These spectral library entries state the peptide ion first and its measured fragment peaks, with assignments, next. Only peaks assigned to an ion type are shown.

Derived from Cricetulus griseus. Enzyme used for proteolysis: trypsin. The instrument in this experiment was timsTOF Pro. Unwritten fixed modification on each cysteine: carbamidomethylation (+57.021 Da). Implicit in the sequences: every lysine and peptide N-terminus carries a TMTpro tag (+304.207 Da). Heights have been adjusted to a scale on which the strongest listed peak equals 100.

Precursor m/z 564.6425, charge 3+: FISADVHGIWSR
    110.07[79] imm H
    120.08[63] imm F
    159.09[100] imm W
    305.22[3] tag ion
    357.19[2] int. GIW
    424.29[4] a1
    448.23[5] y3
    452.28[20] b1
    561.31[4] y4
    618.33[39] y5
    634.39[4] b3-H2O
    652.40[8] b3
    738.37[2] y6-NH3
    755.39[22] y6
    838.46[28] b5
    854.46[6] y7
    1127.55[5] y10
Estimated confidence: 0.99